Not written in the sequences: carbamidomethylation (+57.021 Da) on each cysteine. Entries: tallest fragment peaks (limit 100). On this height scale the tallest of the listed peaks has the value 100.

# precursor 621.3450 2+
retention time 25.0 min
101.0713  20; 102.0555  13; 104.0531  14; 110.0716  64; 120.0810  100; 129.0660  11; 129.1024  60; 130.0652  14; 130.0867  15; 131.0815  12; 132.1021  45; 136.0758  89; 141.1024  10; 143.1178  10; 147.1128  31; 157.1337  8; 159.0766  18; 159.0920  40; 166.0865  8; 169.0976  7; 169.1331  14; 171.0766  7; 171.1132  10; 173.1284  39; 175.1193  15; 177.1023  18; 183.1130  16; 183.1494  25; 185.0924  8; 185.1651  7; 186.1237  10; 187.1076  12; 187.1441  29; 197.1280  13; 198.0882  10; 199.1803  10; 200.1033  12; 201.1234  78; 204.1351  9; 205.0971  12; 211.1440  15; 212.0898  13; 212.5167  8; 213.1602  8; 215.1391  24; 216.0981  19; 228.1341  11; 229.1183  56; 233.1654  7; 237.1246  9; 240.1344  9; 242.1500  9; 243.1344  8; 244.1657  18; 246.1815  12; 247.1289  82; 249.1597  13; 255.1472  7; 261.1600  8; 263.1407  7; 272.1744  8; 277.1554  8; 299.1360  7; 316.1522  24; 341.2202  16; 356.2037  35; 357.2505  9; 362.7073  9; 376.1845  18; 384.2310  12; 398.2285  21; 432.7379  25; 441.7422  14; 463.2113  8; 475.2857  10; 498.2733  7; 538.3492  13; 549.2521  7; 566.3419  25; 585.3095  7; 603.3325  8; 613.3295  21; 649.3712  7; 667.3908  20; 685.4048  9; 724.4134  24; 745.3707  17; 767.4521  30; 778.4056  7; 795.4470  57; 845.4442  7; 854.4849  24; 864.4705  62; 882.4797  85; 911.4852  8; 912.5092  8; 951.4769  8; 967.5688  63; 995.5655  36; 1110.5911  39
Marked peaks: 132.10 y1, 247.13 y2, 200.10 b2, 356.20 b3, 566.34 b5, 667.39 b6, 724.41 b7, 362.71 b7^2+, 795.45 b8, 398.23 b8^2+, 882.48 b9, 441.74 b9^2+, 995.57 b10, 1110.59 b11, 229.12 y2-H2O, 864.47 b9-H2O, 432.74 b9-H2O^2+, 538.35 a5, 767.45 a8, 854.48 a9, 967.57 a10, 198.09 internal GAS-H2O, 216.10 internal GAS, 316.15 internal SLD, 101.07 imm Q
Candidate: AQRPITGASLDL
Reliability: 99%
Lower-ranked matches: n/a
Elemental formula: C53H92N16O18
Mass error: -1.7 ppm
Intensity explained: 40%
Backbone bonds with an ion: 9 of 11
Residues the ladder does not order: A1-Q2, P4-I5

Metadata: The sample originates from Saccharomyces cerevisiae. Yeast grown in YPD to OD600 1.0; bead-beater lysis; anti-FLAG or IgG bead pull-down of tagged bait; on-bead reduction, alkylation, trypsin digestion; C18 desalting; nanoLC (PepMap C18, 70 min gradient) on Q Exactive HF, DDA; Proteome Discoverer search with phosphosites. The sample: material: affinity-purified protein complexes from cell lysate; medium: YPD rich medium; time: grown to OD600 1.0; extract: anti-FLAG or IgG bead affinity purification, on-bead trypsin digest. The proteins were cleaved with trypsin. Instrument and fragmentation method: Q Exactive HF, HCD.